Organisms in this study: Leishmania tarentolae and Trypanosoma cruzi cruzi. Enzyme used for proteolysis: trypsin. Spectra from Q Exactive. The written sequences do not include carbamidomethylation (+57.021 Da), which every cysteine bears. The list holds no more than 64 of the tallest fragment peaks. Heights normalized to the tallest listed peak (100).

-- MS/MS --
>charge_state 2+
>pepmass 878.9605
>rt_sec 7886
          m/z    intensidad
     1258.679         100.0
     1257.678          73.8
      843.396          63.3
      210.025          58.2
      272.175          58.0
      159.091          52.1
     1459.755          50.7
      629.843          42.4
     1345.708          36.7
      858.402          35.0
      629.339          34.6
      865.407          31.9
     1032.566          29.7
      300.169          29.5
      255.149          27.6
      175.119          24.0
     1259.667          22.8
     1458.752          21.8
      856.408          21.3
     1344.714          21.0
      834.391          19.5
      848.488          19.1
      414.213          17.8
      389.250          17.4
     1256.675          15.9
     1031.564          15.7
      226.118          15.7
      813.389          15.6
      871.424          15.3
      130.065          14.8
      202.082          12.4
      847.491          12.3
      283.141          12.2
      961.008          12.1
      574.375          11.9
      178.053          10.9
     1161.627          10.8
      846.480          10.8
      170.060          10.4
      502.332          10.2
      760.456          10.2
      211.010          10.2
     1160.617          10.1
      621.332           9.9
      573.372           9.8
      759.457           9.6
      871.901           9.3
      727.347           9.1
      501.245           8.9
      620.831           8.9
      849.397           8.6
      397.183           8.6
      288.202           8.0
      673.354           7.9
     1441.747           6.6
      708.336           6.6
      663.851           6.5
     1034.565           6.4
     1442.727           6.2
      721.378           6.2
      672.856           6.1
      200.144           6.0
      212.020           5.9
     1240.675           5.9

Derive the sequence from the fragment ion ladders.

The precursor sits at m/z 878.9605 with charge 2+, so the neutral mass is 1755.906 Da.

Reading from the C-terminal end, the y series starts at water plus a proton (19.018):
y1 175.119: +156.101 = R
y2 288.202: +113.083 = L/I
y3 389.250: +101.048 = T
y4 502.332: +113.082 = L/I
y5 573.372: +71.040 = A
y6 759.457: +186.085 = W
y7 846.480: +87.023 = S
y9 1031.564: +185.084 = a mass that would fit A + N, or G + Q
y11 1256.675: +225.111 = a mass that would fit P + Q
Final y -> MH+: 500.24 = an unassigned stretch

b series (read from the N-terminus; start 1.007, a proton):
b2 300.169: +299.162 = a mass that would fit L/I + W
b3 414.213: +114.044 = N
b4 501.245: +87.032 = S

Together the steps give <299.162>NS<225.111><185.084>SWALTLR, with each open stretch written as its mass. Leu and Ile weigh the same, so both are written L.

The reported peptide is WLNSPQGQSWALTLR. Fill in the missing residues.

Gap 299.162 -> WL (299.163)
Gap 225.111 -> PQ (225.111)
Gap 185.084 -> GQ (185.080)
Total: 1755.906 Da calculated, 1755.906 Da from the precursor.

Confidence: firm
Fragment assignments: a2 = 272.175, immonium W = 159.091, b2 = 300.169, y1 = 175.119, b3 = 414.213, y3 = 389.250, y11 = 1256.675, y9 = 1031.564, PQG internal = 283.141, y7 = 846.480, y4 = 502.332, y5 = 573.372, y6 = 759.457, b4 = 501.245, b3-NH3 = 397.183, y2 = 288.202, b6-H2O = 708.336, y12-NH3^2+ = 663.851